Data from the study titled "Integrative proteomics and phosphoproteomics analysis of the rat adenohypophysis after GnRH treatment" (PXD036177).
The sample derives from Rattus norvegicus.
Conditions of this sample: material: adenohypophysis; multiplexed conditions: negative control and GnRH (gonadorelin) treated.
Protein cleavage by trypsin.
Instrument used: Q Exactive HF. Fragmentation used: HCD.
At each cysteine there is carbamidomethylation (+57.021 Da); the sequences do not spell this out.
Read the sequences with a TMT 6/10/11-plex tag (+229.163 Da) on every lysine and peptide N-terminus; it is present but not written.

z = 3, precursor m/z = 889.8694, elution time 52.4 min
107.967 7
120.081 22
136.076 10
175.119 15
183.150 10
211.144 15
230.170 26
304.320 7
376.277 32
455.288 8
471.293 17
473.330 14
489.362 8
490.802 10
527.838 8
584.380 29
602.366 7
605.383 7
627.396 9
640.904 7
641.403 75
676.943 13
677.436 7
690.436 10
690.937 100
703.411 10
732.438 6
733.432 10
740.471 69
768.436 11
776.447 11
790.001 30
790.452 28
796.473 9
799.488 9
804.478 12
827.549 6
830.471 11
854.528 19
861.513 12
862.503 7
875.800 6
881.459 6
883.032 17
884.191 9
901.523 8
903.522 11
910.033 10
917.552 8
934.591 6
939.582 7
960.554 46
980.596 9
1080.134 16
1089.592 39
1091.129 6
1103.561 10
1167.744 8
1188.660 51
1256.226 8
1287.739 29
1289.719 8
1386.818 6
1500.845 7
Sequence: QKPELLNVVVEGLSTSIVQR
ID confidence: 99%
Mods: only the fixed ones; Chemical formula: C113[13C]8H209N29[15N]2O35; Precursor error: +4.8 ppm; Share of listed intensity explained: 62%; Bond coverage: 13 of 19; Order not shown by the fragments: Q1-E4, S16-Q19
Annotation:
107.967 7 none
120.081 22 none
136.076 10 none
175.119 15 y1
183.150 10 none
211.144 15 none
230.170 26 whole tag
304.320 7 none
376.277 32 none
455.288 8 none
471.293 17 b4^2
473.330 14 none
489.362 8 none
490.802 10 none
527.838 8 b5^2
584.380 29 b6^2
602.366 7 y5
605.383 7 none
627.396 9 none
640.904 7 none
641.403 75 b7^2
676.943 13 none
677.436 7 none
690.436 10 none
690.937 100 b8^2
703.411 10 y6
732.438 6 none
733.432 10 none
740.471 69 b9^2
768.436 11 none
776.447 11 none
790.001 30 b10^2
790.452 28 y7
796.473 9 none
799.488 9 none
804.478 12 none
827.549 6 none
830.471 11 none
854.528 19 b11^2
861.513 12 none
862.503 7 none
875.800 6 none
881.459 6 none
883.032 17 b12^2
884.191 9 precursor-NH3^3
901.523 8 none
903.522 11 y8
910.033 10 none
917.552 8 none
934.591 6 none
939.582 7 b13^2
960.554 46 y9
980.596 9 none
1080.134 16 none
1089.592 39 y10
1091.129 6 none
1103.561 10 none
1167.744 8 b6
1188.660 51 y11
1256.226 8 none
1287.739 29 y12
1289.719 8 none
1386.818 6 y13
1500.845 7 y14